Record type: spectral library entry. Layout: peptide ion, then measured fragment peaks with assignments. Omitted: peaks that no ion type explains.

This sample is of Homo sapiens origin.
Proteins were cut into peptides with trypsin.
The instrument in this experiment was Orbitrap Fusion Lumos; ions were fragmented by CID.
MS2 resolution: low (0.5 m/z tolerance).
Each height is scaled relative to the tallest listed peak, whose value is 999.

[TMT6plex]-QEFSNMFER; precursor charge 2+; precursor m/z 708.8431
304.20 (47) y2
330.29 (93) a1
358.23 (179) b1
434.22 (69) y3-NH3
451.29 (54) y3
459.33 (81) a2
487.31 (415) b2
582.24 (90) y4
606.40 (65) a3
634.42 (146) b3
700.15 (999) prec-H2O²⁺
721.50 (64) b4
783.39 (163) y6
835.46 (359) b5
930.49 (471) y7
931.40 (82) y7 M+1
966.53 (446) b6
967.44 (49) b6 M+1
1041.48 (133) y8-H2O
1059.56 (468) y8
1085.63 (50) a7
1113.61 (289) b7
1114.57 (44) b7 M+1
1242.68 (608) b8
How sure: confident

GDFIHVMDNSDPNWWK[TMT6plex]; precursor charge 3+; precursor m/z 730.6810
376.32 (440) y1
377.16 (29) y1 M+1
480.35 (556) y5²⁺
562.42 (999) y2
563.38 (53) y2 M+1
669.42 (46) b6
722.03 (180) b13²⁺
748.56 (201) y3
749.69 (35) y3 M+1
806.13 (295) b14-H2O²⁺
815.03 (963) b14²⁺
862.62 (44) y4
879.60 (29) y12²⁺
899.26 (130) b15-H2O²⁺
908.06 (281) b15²⁺
915.44 (38) b8
959.62 (76) y5
1029.45 (30) b9
1231.62 (426) b11
1232.63 (71) b11 M+1
1442.70 (46) b13
How sure: confident

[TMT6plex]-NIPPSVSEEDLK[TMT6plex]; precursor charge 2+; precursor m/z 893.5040
316.21 (153) a1
344.21 (544) b1
376.28 (172) y1
429.30 (393) a2
457.29 (770) b2
489.41 (432) y2
604.42 (97) y3
665.72 (805) y10²⁺
733.44 (122) y4
820.45 (81) b6-NH3
885.32 (421) prec-NH3²⁺
949.60 (140) y6
1048.63 (80) y7
1135.68 (98) y8
1136.68 (77) y8 M+1
1232.67 (80) y9
1297.68 (271) b10
1311.76 (68) y10-H2O
1312.77 (154) y10-NH3
1329.81 (999) y10
How sure: confident

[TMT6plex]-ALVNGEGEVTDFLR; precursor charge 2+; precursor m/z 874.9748
273.23 (105) a1
301.28 (377) b1
386.34 (105) a2
414.37 (492) b2
415.35 (141) b2 M+1
435.31 (797) y3
436.29 (315) y3 M+1
513.41 (352) b3
514.42 (146) b3 M+1
627.48 (326) b4
628.53 (152) b4 M+1
684.56 (143) b5
750.51 (250) y6
785.46 (118) a6
813.49 (455) b6
853.51 (431) b7-NH3
866.87 (999) prec-NH3²⁺
936.61 (355) y8
999.68 (333) b8
1098.73 (137) b9
1122.62 (199) y10
1236.68 (268) y11
1314.81 (448) b11
1335.84 (139) y12
How sure: confident

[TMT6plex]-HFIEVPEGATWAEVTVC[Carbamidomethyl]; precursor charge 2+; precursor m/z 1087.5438
514.40 (21) b2
627.35 (34) b3
756.55 (113) b4
784.48 (166) b12²⁺
849.05 (607) b13²⁺
855.59 (542) b5
856.58 (26) b5 M+1
898.58 (480) b14²⁺
940.04 (999) b15-H2O²⁺
949.06 (224) b15²⁺
965.50 (75) y8
989.60 (409) b16-H2O²⁺
1209.69 (89) b9
1292.73 (39) b10-H2O
1310.84 (98) b10
1319.70 (210) y12
1320.80 (18) y12 M+1
1418.83 (27) y13
1496.81 (74) b11
1567.87 (96) b12
1696.91 (101) b13
1795.90 (111) b14
1897.03 (20) b15
How sure: confident